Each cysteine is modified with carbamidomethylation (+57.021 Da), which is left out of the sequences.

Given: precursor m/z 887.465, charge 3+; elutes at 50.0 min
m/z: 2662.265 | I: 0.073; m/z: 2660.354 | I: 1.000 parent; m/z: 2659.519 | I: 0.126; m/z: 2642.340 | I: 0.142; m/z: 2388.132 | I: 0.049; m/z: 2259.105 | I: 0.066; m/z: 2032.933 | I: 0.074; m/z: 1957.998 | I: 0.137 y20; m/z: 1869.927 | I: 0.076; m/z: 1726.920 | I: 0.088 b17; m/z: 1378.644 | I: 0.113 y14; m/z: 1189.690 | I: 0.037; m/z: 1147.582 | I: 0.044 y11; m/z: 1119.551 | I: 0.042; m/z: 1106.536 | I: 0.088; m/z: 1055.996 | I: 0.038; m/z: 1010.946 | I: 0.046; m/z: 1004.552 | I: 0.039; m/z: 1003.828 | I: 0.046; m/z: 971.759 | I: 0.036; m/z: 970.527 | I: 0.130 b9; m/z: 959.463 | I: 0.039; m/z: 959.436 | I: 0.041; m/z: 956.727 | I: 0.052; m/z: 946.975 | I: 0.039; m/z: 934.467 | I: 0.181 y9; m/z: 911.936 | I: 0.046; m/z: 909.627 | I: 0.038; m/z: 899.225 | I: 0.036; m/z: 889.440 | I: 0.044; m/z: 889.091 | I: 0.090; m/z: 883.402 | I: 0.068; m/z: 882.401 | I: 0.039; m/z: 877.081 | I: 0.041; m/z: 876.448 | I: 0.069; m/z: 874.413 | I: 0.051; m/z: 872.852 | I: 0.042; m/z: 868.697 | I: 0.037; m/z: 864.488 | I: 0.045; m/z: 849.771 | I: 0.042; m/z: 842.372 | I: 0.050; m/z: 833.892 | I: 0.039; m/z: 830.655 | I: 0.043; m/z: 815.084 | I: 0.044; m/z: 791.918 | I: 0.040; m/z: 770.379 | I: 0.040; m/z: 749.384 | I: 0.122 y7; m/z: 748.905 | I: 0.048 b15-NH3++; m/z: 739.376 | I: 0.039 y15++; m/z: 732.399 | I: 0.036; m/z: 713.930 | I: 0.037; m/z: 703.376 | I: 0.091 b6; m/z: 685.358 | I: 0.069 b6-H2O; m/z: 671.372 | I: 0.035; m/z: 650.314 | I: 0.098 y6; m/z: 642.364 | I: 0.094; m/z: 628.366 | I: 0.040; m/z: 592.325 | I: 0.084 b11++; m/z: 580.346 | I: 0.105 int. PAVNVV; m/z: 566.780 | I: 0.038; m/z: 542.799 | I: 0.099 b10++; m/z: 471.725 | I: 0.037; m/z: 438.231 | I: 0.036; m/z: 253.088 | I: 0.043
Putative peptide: ENKFALPAVNVVGSSNVNAVMETAAK
Posterior probability: 90%
Modifications: none; Molecular formula: C115H190N32O38S; Theoretical neutral mass: 2659.3640 Da; Matched intensity: 50%; Residues whose order the peaks leave open: E1-L6, P7-V9, G13-S15, N16-V17, N18-A19, M21-K26

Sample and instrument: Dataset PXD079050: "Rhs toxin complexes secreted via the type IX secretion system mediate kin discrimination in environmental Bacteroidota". Source organism: Chryseobacterium nematophagum. Recorded for this sample: material: culture supernatant (secreted proteins); time: overnight culture; extract: TCA precipitation. Protease for the digest: trypsin. The instrument was timsTOF HT.